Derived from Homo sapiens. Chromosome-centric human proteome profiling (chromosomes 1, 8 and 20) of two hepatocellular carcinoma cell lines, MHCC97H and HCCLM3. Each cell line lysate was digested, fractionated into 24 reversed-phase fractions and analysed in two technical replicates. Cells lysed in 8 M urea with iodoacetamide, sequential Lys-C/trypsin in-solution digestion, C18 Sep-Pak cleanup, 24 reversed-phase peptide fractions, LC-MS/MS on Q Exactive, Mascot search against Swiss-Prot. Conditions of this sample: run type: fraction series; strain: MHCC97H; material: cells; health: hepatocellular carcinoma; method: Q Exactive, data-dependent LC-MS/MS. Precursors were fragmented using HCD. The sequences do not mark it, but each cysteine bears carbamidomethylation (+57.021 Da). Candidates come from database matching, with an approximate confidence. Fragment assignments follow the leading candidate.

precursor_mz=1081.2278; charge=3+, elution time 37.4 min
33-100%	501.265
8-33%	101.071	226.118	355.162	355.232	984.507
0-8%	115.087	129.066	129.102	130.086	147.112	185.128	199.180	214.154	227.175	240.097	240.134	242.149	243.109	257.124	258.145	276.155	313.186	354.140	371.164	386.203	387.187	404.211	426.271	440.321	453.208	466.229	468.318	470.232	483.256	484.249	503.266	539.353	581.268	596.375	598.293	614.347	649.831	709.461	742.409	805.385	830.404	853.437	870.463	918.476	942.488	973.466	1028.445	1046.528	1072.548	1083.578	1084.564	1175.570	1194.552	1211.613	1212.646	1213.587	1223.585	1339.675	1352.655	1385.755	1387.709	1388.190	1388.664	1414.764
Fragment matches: 147.112 y(1); 276.155 y(2); 404.211 y(3); 501.265 y(4); 614.347 y(5); 742.409 y(6); 870.463 y(7); 984.507 y(8); 1083.578 y(9); 1339.675 y(11); 130.086 y(1)-NH3; 258.145 y(2)-H2O; 386.203 y(3)-H2O; 387.187 y(3)-NH3; 483.256 y(4)-H2O; 853.437 y(7)-NH3; 129.102 a(1); 129.066 internal AG; 185.128 internal IA; 214.154 internal LQ-CO; 226.118 internal PQ; 242.149 internal LQ; 243.109 internal NQ; 257.124 internal QQ; 313.186 internal QIA; 355.162 internal PQE; 355.232 internal LQI; 371.164 internal NQQ; 426.271 internal LQIA; 470.232 internal QQVN; 484.249 internal QQQV; 101.071 Imm-Q
Candidate: [Carbamyl]-LLQIAGISPHGNALGASMQQQVNQQIPQEK (strong, 90%)
Mods: carbamylation on the N-terminus; Precursor error: -1.8 ppm; Share of listed intensity explained: 75%; Cleavages seen: 10 of 29; Organism: Homo sapiens